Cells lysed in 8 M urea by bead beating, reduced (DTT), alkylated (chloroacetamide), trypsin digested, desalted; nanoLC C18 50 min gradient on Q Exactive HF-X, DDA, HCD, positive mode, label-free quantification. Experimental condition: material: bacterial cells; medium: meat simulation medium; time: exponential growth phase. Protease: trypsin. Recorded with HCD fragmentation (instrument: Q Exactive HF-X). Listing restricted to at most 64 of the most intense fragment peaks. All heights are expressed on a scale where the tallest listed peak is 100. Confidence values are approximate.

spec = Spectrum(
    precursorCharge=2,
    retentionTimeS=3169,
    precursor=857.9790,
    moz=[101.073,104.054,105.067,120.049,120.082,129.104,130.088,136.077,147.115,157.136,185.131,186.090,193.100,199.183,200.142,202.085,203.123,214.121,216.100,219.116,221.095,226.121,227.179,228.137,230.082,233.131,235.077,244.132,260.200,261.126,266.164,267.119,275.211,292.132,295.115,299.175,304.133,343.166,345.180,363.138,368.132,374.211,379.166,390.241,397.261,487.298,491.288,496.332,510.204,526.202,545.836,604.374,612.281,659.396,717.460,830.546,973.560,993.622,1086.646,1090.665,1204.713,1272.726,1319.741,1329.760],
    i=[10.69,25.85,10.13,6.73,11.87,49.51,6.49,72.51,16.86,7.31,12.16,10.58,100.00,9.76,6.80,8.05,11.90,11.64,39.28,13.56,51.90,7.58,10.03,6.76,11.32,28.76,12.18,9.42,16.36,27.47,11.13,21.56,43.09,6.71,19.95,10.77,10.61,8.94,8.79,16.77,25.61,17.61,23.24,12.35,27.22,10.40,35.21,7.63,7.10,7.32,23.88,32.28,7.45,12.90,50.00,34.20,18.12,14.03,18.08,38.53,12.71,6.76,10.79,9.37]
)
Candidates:
1) LANSGWINSIYVHKI 0.99
Modified residues: none | Calculated monoisotopic mass: 1713.9202 Da | Precursor mass error: +13.5 ppm | Explained intensity: 18% | Bonds covered: 10 of 14 | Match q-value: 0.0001 | Residues the ladder does not order: L1-A2, N8-I10, K14-I15
Identified fragments:
136.08,immonium Y
397.26,y3
973.56,y8
1086.65,y9
260.20,y2
659.40,y5
185.13,b2
299.18,b3
1329.76,y11
496.33,y4
612.28,b6-NH3
157.14,a2
1272.73,y10
Further peaks fit a co-eluting peptide: GYMSQYM[Oxidation]VTDNDKMEANLDNPYILITDKK, 4+, precursor 857.41. Ions: y1 147.12, b2 221.10, y2 275.21, y3 390.24, y4 491.29, y5 604.37, y6 717.46, y7 830.55, y9 1090.67, y10 1204.71, y11 1319.74